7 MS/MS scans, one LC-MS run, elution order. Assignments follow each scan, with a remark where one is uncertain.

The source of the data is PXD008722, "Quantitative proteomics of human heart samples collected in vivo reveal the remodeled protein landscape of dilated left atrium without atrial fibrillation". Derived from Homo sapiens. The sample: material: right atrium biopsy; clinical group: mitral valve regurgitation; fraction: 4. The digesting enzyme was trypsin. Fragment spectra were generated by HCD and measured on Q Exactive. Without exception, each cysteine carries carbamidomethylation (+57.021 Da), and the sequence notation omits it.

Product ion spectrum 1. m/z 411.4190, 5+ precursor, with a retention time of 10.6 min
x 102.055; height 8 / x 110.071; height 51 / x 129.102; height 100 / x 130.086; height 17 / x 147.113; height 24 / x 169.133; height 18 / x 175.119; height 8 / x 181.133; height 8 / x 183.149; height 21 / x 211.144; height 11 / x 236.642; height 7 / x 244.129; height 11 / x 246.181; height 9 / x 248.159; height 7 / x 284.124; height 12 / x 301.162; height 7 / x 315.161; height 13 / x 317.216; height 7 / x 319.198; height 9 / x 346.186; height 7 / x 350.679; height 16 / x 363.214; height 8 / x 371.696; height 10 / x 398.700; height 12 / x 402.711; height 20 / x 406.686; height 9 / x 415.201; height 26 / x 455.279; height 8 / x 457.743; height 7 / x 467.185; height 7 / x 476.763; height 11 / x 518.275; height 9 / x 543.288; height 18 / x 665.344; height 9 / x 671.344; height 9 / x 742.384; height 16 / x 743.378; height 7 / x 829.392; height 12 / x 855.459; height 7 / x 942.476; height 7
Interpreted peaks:
147.113  y1
829.392  b7
415.201  b7²⁺
942.476  b8
129.102  y1-H2O
130.086  y1-NH3
244.129  y2-H2O
406.686  b7-NH3²⁺
102.055  imm. E
110.071  imm. H
Putative peptide: LKQESDQLVLNQHPASDK picked at isotope +3 (0.55)

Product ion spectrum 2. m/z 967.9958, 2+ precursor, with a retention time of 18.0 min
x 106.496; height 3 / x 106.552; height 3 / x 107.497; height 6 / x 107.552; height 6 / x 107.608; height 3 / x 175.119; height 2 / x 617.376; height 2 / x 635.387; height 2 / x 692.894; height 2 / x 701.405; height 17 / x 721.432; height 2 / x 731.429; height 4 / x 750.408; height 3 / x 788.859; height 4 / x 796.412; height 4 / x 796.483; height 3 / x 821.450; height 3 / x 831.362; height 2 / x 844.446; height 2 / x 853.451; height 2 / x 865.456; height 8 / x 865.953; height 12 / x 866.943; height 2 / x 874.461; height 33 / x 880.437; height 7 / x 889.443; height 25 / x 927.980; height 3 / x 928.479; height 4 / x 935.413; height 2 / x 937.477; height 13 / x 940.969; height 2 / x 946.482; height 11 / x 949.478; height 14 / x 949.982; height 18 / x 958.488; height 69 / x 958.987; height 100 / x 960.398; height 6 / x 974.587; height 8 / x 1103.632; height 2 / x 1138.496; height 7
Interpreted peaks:
175.119  y1
721.432  y7
974.587  y9
1103.632  y10
701.405  y13²⁺
874.461  y17²⁺
831.362  b9
960.398  b10
880.437  b18²⁺
692.894  y13-NH3²⁺
750.408  y14-NH3²⁺
865.456  y17-H2O²⁺
865.953  y17-NH3²⁺
958.488  precursor-H2O²⁺
958.987  precursor-NH3²⁺
Putative peptide: ADGSSDAAREPRPAPAPIR picked at isotope +1 (0.85)
Theoretical neutral mass: 1932.9766 Da

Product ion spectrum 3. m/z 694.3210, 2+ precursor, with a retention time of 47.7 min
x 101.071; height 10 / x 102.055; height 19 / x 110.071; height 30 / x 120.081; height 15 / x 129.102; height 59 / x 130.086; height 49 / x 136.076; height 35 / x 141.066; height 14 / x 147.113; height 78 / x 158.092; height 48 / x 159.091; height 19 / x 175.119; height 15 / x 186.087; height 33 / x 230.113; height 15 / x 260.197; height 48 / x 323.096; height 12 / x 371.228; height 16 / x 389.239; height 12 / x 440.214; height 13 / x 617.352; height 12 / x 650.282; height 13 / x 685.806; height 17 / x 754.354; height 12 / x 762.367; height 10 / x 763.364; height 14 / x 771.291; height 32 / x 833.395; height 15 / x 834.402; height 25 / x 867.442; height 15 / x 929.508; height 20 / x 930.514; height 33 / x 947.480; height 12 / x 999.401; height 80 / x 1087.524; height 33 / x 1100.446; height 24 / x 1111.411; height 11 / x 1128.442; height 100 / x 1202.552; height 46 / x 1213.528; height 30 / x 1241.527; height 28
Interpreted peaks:
147.113  y1
260.197  y2
389.239  y3
617.352  y5
754.354  y6
867.442  y7
1087.524  y9
1202.552  y10
186.087  b2
771.291  b7
999.401  b9
1128.442  b10
1241.527  b11
129.102  y1-H2O
130.086  y1-NH3
371.228  y3-H2O
1111.411  b10-NH3
158.092  a2
1100.446  a10
1213.528  a11
685.806  precursor-NH3²⁺
102.055  imm. E
136.076  imm. Y
Putative peptide: NADGYIDLDELK, carrying a sodium ion in place of a proton (+21.982 Da) at an undetermined site (0.90)

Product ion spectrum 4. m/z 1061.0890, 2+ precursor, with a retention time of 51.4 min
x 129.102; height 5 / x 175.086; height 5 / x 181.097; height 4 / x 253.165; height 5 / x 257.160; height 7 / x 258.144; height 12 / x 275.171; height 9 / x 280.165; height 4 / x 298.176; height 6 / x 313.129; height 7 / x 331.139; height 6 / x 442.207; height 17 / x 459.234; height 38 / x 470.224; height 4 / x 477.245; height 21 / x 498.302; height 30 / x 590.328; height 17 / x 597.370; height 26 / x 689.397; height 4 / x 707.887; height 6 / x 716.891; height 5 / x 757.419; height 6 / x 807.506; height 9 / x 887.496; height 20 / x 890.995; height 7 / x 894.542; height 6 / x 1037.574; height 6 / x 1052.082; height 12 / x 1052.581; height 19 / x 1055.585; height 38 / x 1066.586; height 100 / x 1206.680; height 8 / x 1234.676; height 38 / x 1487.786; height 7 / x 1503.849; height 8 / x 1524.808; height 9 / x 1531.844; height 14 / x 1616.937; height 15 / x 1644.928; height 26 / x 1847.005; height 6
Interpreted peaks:
275.171  y2
477.245  y3
590.328  y4
689.397  y5
887.496  y7
1055.585  y9
1524.808  y14
498.302  b4
597.370  b5
807.506  b7
894.542  b8
1066.586  b10
1234.676  b12
716.891  b14²⁺
1531.844  b15
1644.928  b16
1847.005  b17
129.102  y1-H2O
257.160  y2-H2O
258.144  y2-NH3
459.234  y3-H2O
1037.574  y9-H2O
253.165  b2-NH3
707.887  b14-H2O²⁺
757.419  b15-H2O²⁺
1206.680  a12
1503.849  a15
1616.937  a16
1052.082  precursor-H2O²⁺
1052.581  precursor-NH3²⁺
280.165  int. PIS-H2O
298.176  int. PIS
331.139  int. W[+15.9949]Q
470.224  int. PISGD
Putative peptide: LRLDVPISGDPAPTVIW[+15.9949]QK (0.90)
Theoretical neutral mass: 2120.1630 Da

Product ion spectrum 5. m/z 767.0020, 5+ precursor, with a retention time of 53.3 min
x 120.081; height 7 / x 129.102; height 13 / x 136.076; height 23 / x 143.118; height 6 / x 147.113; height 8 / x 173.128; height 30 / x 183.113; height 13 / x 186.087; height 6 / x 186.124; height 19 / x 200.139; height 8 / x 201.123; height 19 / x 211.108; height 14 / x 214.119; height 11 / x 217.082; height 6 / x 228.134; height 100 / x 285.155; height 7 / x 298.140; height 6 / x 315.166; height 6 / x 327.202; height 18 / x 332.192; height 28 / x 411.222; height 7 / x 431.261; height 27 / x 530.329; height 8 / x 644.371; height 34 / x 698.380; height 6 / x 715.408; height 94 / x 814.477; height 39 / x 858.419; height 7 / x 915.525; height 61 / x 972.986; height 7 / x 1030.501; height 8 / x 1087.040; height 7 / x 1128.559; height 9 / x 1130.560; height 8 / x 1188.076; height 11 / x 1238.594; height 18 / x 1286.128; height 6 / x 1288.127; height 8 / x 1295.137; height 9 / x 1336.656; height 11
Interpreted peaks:
147.113  y1
332.192  y3
431.261  y4
530.329  y5
644.371  y6
715.408  y7
814.477  y8
915.525  y9
228.134  b2
327.202  b3
858.419  b8
129.102  y1-H2O
315.166  y3-NH3
698.380  y7-NH3
211.108  b2-NH3
411.222  b4-NH3
200.139  a2
173.128  int. VT-CO
183.113  int. VT-H2O
186.087  int. GQ
186.124  int. NV-CO
201.123  int. VT
214.119  int. NV
217.082  int. TD
285.155  int. VAN
136.076  imm. Y
Putative peptide: INVTDSLDLTTLSIKETHKDDGGQYGITVANVVGQK picked at isotope +1 (0.90)
Theoretical neutral mass: 3828.9745 Da

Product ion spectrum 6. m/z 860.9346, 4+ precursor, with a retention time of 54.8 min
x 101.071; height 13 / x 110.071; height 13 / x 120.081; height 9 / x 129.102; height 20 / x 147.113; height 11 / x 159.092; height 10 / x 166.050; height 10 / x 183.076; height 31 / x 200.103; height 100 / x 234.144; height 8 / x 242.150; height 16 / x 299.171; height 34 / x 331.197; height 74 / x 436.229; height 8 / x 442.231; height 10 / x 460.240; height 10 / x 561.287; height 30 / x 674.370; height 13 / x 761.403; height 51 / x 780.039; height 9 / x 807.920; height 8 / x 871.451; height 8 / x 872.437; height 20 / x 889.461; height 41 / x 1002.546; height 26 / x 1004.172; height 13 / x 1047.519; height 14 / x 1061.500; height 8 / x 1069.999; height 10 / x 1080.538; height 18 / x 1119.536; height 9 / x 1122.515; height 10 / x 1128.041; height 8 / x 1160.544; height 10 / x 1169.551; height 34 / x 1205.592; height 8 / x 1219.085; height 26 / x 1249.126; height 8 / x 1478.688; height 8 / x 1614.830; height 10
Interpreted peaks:
147.113  y1
234.144  y2
331.197  y3
460.240  y4
561.287  y5
674.370  y6
761.403  y7
889.461  y8
1002.546  y9
1614.830  y15
807.920  y15²⁺
1128.041  y21²⁺
1047.519  y29³⁺
1080.538  y30³⁺
200.103  b2
299.171  b3
1169.551  b22²⁺
780.039  b22³⁺
1219.085  b23²⁺
129.102  y1-H2O
442.231  y4-H2O
871.451  y8-H2O
872.437  y8-NH3
436.229  y8-H2O²⁺
1119.536  y21-NH3²⁺
183.076  b2-NH3
1160.544  b22-H2O²⁺
242.150  int. LQ
101.071  imm. Q
110.071  imm. H
Putative peptide: AQVMGDILDKLSEETGHPNSSQVLQSITEPSK picked at isotope +2 (0.90)
Theoretical neutral mass: 3437.6984 Da

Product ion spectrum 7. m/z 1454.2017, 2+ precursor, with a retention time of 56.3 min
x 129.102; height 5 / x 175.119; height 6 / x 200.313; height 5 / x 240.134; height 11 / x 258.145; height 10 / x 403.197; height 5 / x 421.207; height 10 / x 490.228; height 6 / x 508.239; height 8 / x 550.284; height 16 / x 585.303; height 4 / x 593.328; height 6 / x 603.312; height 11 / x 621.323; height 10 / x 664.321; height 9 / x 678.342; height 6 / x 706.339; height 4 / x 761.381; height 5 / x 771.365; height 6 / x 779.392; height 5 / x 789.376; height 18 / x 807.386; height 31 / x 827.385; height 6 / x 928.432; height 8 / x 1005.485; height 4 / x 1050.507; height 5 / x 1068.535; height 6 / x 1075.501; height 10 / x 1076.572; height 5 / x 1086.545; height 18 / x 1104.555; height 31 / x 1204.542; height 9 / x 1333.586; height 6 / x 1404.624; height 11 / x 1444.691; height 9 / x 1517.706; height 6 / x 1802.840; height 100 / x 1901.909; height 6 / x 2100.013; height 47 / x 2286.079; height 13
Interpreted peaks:
175.119  y1
550.284  y4
664.321  y5
827.385  y6
928.432  y7
1075.501  y8
1204.542  y9
1333.586  y10
1404.624  y11
1517.706  y12
1802.840  y15
1901.909  y16
2100.013  y18
1050.507  y18²⁺
2286.079  y20
258.145  b2
421.207  b3
508.239  b4
621.323  b5
678.342  b6
807.386  b7
1005.485  b9
1104.555  b10
240.134  b2-H2O
403.197  b3-H2O
490.228  b4-H2O
603.312  b5-H2O
789.376  b7-H2O
1086.545  b10-H2O
593.328  a5
779.392  a7
1444.691  precursor-H2O²⁺
Putative peptide: EKYSIGEPTVPSTLAEEFTYNPFMR picked at isotope +1 (0.99)
Theoretical neutral mass: 2905.3844 Da